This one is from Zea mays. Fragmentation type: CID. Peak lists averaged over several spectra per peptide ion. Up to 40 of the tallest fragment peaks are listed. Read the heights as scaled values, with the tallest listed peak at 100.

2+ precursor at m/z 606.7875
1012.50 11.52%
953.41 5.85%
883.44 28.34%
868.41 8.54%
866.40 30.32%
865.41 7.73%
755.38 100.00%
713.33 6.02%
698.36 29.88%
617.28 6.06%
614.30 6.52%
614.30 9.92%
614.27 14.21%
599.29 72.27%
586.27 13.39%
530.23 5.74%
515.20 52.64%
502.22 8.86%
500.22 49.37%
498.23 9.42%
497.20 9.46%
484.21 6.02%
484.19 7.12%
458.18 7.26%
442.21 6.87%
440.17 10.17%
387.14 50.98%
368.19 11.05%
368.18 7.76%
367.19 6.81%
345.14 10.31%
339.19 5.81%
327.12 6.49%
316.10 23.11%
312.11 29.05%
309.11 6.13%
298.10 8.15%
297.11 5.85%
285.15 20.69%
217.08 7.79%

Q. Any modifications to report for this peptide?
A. Yes, modified as follows: acetylation on the N-terminus and carbamidomethylation on C10.

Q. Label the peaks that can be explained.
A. 217.08 (internal-SE) | 285.15 (internal-QGV) | 298.10 (y(2)-H2O) | 312.11 (b(3)-H2O) | 316.10 (y(2)) | 327.12 (internal-SEQ-H2O) | 345.14 (internal-SEQ) | 387.14 (y(3)) | 440.17 (b(4)-H2O) | 442.21 (y(8)(2+)) | 458.18 (b(4)) | 497.20 (b(5)-H2O) | 498.23 (y(9)-NH3(2+)) | 500.22 (y(4)) | 515.20 (b(5)) | 586.27 (a(6)) | 599.29 (y(5)) | 614.27 (b(6)) | 698.36 (y(6)) | 713.33 (b(7)) | 755.38 (y(7)) | 866.40 (y(8)-NH3) | 883.44 (y(8))

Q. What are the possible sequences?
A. [Acetyl]-ASEQGVVIAC[Carbamidomethyl]H (99%)

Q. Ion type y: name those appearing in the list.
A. y2, y3, y4, y5, y6, y7 and y8.

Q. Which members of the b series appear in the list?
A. b4, b5, b6 and b7.

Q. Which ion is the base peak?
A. The identity of the m/z 755.38 peak is y(7): the last 7 residues (GVVIACH), charge 1+.